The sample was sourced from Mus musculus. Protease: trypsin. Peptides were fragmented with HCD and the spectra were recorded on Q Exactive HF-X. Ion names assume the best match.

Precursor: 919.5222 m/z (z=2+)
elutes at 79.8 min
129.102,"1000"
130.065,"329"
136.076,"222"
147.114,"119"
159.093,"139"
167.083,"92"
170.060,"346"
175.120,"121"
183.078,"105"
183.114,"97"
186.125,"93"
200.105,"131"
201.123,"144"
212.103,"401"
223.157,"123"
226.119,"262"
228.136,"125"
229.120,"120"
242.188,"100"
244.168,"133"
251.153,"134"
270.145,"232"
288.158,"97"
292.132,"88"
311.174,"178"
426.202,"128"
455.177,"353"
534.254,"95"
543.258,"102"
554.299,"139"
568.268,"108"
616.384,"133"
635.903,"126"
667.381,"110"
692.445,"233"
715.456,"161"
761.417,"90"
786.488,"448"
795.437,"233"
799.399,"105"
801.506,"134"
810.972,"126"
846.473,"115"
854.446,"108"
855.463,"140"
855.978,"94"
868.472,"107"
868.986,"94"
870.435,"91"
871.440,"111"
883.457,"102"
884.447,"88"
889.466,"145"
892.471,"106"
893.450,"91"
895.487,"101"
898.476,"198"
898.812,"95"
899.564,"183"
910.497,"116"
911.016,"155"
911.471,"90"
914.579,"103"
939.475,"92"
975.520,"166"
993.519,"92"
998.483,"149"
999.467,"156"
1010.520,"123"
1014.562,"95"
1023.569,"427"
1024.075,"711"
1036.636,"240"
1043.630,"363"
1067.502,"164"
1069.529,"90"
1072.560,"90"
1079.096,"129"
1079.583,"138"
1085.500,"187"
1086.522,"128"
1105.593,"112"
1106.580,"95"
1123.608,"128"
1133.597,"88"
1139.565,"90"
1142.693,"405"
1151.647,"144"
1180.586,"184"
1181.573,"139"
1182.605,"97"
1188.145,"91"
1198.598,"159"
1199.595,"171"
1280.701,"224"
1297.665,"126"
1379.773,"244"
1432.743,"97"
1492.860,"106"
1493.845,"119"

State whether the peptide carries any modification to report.
Yes, the peptide is modified: cyclisation to pyroglutamate on the N-terminus.

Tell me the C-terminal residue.
Lysine, i.e. K.

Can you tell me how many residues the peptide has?
It contains 16 residues.

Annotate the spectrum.
129.102 (y1-H2O) | 147.114 (y1) | 201.123 (y2-NH3) | 455.177 (b4) | 568.268 (b5) | 635.903 (y11++) | 692.445 (y12++) | 761.417 (b13++) | 795.437 (b7) | 801.506 (y7) | 810.972 (b14++) | 846.473 (b15++) | 911.016 (p-NH3++) | 914.579 (y8) | 1043.630 (y9) | 1106.580 (b10-H2O) | 1142.693 (y10)

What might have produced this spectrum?
(-17.03)-QLDDLKVELSQLRVAK
ID confidence: 99%
Probably co-isolated: SSLATMAHAQSLVEAQPNVDKLVEDHLAVQSLIR (4+, m/z 918.49): 175.120 (y1) | 288.158 (b3) | 616.384 (y5) | 715.456 (y6) | 786.488 (y7) | 998.483 (b10) | 1036.636 (y9) | 1198.598 (b12) | 1280.701 (y11) | 1297.665 (b13) | 1379.773 (y12) | 1492.860 (y13)